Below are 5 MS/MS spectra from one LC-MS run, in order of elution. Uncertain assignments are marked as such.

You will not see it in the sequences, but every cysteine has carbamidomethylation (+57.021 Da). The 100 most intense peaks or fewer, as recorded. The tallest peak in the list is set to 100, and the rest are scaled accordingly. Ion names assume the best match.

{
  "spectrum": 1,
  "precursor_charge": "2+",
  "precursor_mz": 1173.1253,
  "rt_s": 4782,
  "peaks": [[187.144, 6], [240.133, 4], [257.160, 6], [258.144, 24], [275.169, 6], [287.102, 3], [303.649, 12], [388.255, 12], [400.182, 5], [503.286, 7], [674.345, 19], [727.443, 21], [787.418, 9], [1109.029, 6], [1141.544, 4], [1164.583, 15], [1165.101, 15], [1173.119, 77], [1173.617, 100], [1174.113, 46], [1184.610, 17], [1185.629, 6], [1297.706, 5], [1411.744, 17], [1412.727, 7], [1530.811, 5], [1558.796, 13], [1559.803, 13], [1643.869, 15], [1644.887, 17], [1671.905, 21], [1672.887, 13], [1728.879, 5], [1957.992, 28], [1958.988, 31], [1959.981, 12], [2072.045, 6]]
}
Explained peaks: 275.169 = y2 +QK, 388.255 = y3 +I, 503.286 = y4 +D, 674.345 = y6 +GN, 787.418 = y7 +L, 727.443 = b7, 1184.610 = b12, 1297.706 = b13 +I, 1411.744 = b14 +N, 1558.796 = b15 +F, 1671.905 = b16 +L, 1957.992 = b19 +GND, 257.160 = y2-H2O, 258.144 = y2-NH3, 187.144 = a2, 1173.119 = parent(2+), 400.182 = internal-LGND, 1173.617 = parent(2+) isotope, 1174.113 = parent(2+) 2nd isotope, 1559.803 = b15 isotope, 1958.988 = b19 isotope, 1959.981 = b19 2nd isotope
Leading candidate: TISGLVRPSSGEINFLGNDIQK - 90%
Intensity explained: 79%
Protein's organism: Streptococcus mutans
Precursor neutral mass: 2344.236 Da

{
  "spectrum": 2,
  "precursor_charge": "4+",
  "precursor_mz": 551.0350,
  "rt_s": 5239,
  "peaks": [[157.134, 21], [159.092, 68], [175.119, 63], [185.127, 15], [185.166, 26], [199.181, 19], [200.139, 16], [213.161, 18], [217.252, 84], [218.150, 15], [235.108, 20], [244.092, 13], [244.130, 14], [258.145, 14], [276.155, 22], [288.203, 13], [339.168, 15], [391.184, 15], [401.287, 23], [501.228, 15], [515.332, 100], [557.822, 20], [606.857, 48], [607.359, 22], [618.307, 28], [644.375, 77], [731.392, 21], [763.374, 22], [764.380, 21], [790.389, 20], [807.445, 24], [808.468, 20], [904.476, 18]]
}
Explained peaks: 175.119 = y1 +R, 288.203 = y2 +L, 401.287 = y3 +L, 515.332 = y4 +N, 644.375 = y5 +E, 807.445 = y6 +Y
Leading candidate: KNYHYQQFITAYENLLR - 90%
Intensity explained: 32%
Protein's organism: Streptococcus mutans
Precursor neutral mass: 2200.111 Da

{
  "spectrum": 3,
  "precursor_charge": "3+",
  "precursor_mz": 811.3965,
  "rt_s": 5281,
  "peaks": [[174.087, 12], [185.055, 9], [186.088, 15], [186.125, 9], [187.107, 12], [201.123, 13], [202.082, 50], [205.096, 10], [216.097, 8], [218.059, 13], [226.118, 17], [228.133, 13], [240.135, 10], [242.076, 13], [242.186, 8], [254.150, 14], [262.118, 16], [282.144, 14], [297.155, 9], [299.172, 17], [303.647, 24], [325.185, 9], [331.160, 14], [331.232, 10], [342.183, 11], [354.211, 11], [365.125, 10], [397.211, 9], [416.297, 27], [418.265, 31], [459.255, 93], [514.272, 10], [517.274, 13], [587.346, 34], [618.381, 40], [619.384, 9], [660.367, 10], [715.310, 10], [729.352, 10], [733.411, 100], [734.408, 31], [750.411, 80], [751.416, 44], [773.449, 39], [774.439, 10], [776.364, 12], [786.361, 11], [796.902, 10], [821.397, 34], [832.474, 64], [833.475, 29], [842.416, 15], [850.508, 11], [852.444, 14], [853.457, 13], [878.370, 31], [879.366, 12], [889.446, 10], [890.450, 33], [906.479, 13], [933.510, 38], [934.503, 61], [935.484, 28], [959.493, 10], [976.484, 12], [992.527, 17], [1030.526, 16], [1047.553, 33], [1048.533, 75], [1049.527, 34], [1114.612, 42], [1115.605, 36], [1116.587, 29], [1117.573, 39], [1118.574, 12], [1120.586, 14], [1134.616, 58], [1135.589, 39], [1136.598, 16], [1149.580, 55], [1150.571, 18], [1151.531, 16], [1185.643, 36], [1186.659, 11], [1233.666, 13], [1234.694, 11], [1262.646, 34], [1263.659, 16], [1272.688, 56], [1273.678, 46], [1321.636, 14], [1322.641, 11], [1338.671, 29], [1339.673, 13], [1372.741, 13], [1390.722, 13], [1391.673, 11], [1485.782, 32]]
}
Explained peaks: 331.232 = y3 +AIK, 418.265 = y4 +S, 618.381 = y6 +SL, 733.411 = y7 +D, 832.474 = y8 +V, 933.510 = y9 +T, 1047.553 = y10 +N, 1134.616 = y11 +S, 1338.671 = y13 +GF, 821.397 = b8, 1151.531 = b11 +ICG, 242.186 = y2-H2O, 201.123 = y4-NH3(2+), 1030.526 = y10-NH3, 1116.587 = y11-H2O, 1117.573 = y11-NH3, 1321.636 = y13-NH3, 262.118 = internal-GFG, 365.125 = internal-CGF, 619.384 = y6 isotope, 734.408 = y7 isotope, 833.475 = y8 isotope, 1118.574 = y11-NH3 isotope, 1322.641 = y13-NH3 isotope, 1339.673 = y13 isotope
Leading candidate: VKANM(+15.99)GFGICGFSNTVDSLSAIK - 90%
Intensity explained: 30%
Protein's organism: Streptococcus mutans
Precursor neutral mass: 2431.168 Da

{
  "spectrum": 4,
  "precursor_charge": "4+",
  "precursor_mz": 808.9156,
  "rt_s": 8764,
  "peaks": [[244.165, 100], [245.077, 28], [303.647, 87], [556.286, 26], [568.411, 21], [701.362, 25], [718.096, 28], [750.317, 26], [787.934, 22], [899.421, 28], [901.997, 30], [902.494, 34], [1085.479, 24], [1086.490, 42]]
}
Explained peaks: 244.165 = y2 +PK, 787.934 = y15(2+), 901.997 = y17(2+) +DL, 556.286 = b5, 899.421 = b8 +VDE, 1085.479 = b10 +AD, 245.077 = internal-DE, 902.494 = y17(2+) isotope
Leading candidate: AHTFVVDEADMTLDLGFLDTVDKIAASLPK - 60%
Precursor neutral mass: 3231.633 Da

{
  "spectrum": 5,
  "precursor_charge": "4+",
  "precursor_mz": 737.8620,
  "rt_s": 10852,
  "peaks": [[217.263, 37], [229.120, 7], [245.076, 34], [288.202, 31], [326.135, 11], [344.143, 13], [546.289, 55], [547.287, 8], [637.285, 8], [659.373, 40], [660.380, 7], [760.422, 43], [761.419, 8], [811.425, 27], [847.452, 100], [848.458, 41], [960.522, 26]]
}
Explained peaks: 288.202 = y2 +LR, 546.289 = y4 +EE, 659.373 = y5 +I, 760.422 = y6 +T, 847.452 = y7 +S, 960.522 = y8 +I, 229.120 = b2 +EV, 344.143 = b3 +D, 326.135 = b3-H2O, 245.076 = internal-DE, 547.287 = y4 isotope, 660.380 = y5 isotope, 761.419 = y6 isotope, 848.458 = y7 isotope
Leading candidate: EVDEFLDDIIKDYETYISTIEELR - 90%
Intensity explained: 86%
Protein's organism: Streptococcus mutans
Precursor neutral mass: 2947.419 Da

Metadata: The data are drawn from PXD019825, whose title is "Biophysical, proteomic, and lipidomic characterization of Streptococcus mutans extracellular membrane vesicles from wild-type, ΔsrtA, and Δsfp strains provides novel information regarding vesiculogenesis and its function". The origin of the sample is Streptococcus mutans serotype C. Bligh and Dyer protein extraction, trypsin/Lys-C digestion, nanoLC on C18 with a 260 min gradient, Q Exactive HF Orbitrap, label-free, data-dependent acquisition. The peptides result from digestion with trypsin. For these measurements the instrument was Q Exactive HF.